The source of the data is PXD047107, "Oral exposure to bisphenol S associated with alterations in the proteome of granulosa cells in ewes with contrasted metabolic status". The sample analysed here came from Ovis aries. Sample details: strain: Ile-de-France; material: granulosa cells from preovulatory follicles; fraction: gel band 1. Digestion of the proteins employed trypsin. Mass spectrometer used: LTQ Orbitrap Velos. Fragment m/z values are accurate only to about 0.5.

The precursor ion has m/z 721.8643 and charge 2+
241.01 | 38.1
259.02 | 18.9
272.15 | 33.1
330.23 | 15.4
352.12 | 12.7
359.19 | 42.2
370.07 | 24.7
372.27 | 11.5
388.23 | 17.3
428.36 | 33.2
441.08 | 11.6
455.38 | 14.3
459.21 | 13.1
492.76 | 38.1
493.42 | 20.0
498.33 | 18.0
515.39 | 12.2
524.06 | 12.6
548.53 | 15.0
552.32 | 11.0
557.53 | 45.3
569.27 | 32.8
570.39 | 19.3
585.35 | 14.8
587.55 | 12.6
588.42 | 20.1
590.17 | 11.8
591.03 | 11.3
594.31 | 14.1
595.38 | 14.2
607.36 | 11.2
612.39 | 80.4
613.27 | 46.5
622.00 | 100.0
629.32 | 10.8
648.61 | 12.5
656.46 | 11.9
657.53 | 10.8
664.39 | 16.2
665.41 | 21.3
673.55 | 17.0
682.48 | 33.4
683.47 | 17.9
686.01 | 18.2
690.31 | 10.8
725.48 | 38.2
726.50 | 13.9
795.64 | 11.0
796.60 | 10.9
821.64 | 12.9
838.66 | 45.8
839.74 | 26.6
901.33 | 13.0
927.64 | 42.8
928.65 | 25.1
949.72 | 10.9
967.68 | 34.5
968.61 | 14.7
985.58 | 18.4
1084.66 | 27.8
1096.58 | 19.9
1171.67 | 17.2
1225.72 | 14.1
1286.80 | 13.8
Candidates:
1. AEEEEILNRSPR | 99%
Modifications: none | Elemental formula: C59H99N19O23 | Calculated monoisotopic mass: 1441.7161 Da | Bond coverage: 8 of 11 | Order taken from the database: A1-E2, P11-R12
Fragment assignments:
  272.15 y2
  359.19 y3
  515.39 y4
  629.32 y5
  428.36 y7^2
  492.76 y8^2
  557.53 y9^2
  622.00 y10^2
  330.23 b3
  459.21 b4
  588.42 b5
  1084.66 b9
  1171.67 b10
  498.33 y4-NH3
  1225.72 y10-NH3